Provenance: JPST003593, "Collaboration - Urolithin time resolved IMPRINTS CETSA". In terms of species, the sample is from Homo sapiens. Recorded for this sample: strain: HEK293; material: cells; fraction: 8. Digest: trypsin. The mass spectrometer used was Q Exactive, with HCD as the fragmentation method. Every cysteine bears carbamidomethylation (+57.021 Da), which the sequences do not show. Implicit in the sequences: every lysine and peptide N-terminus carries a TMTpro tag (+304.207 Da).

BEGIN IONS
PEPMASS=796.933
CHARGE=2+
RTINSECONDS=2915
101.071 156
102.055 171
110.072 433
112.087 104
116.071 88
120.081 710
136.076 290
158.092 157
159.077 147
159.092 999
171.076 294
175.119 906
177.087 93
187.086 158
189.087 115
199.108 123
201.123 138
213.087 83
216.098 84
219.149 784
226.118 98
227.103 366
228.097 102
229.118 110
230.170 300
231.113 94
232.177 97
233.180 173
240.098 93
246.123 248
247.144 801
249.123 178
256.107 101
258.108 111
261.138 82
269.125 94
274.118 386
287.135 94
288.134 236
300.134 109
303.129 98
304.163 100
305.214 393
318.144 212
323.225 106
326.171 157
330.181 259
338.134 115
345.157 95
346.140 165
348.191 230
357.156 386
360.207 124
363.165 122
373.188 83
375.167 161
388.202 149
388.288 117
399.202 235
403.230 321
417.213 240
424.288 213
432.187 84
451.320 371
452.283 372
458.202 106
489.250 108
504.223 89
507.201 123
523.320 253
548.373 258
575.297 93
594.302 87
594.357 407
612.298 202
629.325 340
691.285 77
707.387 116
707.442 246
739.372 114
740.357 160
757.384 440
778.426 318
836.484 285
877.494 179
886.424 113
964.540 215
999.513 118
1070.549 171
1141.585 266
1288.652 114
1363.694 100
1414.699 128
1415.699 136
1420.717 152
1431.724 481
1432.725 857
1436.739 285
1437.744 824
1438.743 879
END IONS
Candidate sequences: {"FAALEQPEVER": 0.99}
Modified residues: only the fixed ones
Formula: C65[13C]7H114N16[15N]2O22
Monoisotopic mass: 1591.8531 Da
Protein match: Microtubule-associated protein 2 (MAP2, P11137)
Residues: 1311-1321
Protein's organism: Homo sapiens
Annotated peaks: y1 (175.119), immonium F (120.081), y6 (757.384), b3 (594.357), tag ion (305.214), b1 (452.283), y5 (629.325), y3 (403.230), b5 (836.484), y10 (1141.585), b2 (523.320), b4 (707.442), b6 (964.540), a1 (424.288), y5-NH3 (612.298), y9 (1070.549), immonium E (102.055), y6-NH3 (740.357), internal-PEV (326.171), y1-NH3 (158.092), immonium Q (101.071), y8 (999.513), y6-H2O (739.372), y7 (886.424), immonium R-NH3 (112.087), y2 (304.163), y2-NH3 (287.135)